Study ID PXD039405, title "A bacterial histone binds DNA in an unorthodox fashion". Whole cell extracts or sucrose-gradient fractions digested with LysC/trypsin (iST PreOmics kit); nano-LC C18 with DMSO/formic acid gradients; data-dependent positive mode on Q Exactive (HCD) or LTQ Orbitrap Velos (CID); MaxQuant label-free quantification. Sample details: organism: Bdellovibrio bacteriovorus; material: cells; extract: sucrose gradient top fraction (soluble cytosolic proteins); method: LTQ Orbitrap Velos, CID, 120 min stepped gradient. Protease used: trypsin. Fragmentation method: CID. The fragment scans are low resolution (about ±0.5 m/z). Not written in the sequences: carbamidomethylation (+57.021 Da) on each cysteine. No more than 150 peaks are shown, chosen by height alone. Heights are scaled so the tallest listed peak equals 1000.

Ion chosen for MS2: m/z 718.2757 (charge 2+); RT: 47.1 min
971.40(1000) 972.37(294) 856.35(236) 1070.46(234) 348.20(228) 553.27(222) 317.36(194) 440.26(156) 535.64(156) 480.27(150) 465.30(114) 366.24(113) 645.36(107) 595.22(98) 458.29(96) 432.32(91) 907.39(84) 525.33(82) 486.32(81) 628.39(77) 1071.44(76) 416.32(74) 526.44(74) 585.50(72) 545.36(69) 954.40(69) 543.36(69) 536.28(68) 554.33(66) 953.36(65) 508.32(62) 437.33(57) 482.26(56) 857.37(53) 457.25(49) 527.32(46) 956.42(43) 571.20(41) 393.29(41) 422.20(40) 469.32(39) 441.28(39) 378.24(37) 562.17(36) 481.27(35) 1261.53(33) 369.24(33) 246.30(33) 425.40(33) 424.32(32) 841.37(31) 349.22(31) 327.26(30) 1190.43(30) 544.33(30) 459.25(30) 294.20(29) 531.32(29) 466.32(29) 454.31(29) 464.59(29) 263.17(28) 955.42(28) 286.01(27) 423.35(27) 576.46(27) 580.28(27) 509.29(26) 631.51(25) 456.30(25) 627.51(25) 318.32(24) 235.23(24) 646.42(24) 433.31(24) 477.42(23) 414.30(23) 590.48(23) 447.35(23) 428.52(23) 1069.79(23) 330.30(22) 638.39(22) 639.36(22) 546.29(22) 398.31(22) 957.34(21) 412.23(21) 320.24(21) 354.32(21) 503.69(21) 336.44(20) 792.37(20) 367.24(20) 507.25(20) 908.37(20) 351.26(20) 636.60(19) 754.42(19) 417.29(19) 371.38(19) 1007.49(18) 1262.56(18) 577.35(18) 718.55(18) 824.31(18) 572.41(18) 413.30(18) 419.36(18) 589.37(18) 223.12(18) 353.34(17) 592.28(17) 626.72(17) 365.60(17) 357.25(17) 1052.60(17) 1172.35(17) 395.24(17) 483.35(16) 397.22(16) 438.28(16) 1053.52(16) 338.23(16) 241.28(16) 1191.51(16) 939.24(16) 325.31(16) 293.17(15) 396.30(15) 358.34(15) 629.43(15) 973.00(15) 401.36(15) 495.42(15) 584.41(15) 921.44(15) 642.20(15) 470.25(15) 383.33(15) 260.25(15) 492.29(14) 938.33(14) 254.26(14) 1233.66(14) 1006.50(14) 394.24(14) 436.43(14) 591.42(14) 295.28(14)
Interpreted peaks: 246.30 -> y2, 393.29 -> y3, 480.27 -> y4, 595.22 -> y5, 856.35 -> y7, 971.40 -> y8, 486.32 -> y8^2, 1070.46 -> y9, 535.64 -> y9^2, 366.24 -> b3, 465.30 -> b4, 580.28 -> b5, 841.37 -> b7, 956.42 -> b8, 1190.43 -> b10, 1261.53 -> b11, 953.36 -> y8-H2O, 954.40 -> y8-NH3, 348.20 -> b3-H2O, 562.17 -> b5-H2O, 437.33 -> a4, 367.24 -> b3 iso1, 394.24 -> y3 iso1, 466.32 -> b4 iso1, 481.27 -> y4 iso1, 857.37 -> y7 iso1, 955.42 -> y8-NH3 iso1, 957.34 -> b8 iso1, 972.37 -> y8 iso1, 1071.44 -> y9 iso1, 1191.51 -> b10 iso1, 1262.56 -> b11 iso1
Assignment: DSYVDM(ox)NDSM(ox)AR
Confidence: 0.99
Other contenders: nothing close
Theoretical neutral mass: 1434.5391 Da; Error: -1.6 ppm; Share of listed intensity explained: 47%; Source protein: Aminoglycoside phosphotransferase domain-containing protein (B9G79_17525, A0A1Z3NCQ3); Residues the ladder does not order: D1-Y3, M6-N7